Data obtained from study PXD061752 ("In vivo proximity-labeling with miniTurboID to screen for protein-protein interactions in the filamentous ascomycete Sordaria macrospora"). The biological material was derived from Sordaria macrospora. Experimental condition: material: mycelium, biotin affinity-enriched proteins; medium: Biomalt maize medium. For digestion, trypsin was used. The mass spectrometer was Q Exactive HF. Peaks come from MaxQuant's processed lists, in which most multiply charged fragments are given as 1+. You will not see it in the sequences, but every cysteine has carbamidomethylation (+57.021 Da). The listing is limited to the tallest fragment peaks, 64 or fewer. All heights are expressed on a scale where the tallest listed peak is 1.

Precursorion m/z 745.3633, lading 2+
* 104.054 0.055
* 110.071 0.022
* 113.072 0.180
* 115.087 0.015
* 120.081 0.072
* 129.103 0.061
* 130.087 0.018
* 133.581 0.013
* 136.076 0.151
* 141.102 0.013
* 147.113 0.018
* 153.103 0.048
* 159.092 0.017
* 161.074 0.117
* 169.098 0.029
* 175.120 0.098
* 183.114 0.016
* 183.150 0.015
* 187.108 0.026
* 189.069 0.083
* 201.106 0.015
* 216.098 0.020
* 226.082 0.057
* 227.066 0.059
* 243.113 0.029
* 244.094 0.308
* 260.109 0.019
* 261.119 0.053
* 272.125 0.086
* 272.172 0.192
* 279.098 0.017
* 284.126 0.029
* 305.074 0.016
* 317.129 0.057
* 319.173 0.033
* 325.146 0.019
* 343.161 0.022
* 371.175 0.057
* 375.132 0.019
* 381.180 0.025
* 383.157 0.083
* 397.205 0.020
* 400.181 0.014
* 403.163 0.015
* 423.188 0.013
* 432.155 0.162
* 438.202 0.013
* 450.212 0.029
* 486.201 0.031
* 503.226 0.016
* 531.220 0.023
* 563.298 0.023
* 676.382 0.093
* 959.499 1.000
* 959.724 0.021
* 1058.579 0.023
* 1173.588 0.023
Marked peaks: y1 (175.120), y3 (319.173), y4 (450.212), y5 (563.298), y6 (676.382), y9 (959.499), y10 (1058.579), y11 (1173.588), b2 (189.069), b3 (317.129), b4 (432.155), b5 (531.220), a2 (161.074), a5 (503.226), internal PA-CO (141.102), internal PA (169.098), internal QD-CO (216.098), internal QD (244.094), internal MQ (260.109), internal PAD (284.126), internal QDV (343.161), internal MQD (375.132), imm. M (104.054)
Call: GMQDVPADILMGSR
Probability correct: 99%
Formula: C61H104N18O21S2 | Theoretical neutral mass: 1488.7065 Da | Precursor error: +3.7 ppm | Bonds covered: 9 of 13 | Protein: dolichyl-phosphate-mannose--protein mannosyltransferase (SMACR_06805, A0A8S8ZM15) | Protein positions: 345-358 | Protein's organism: Sordaria macrospora | Observed mass: 1488.712 Da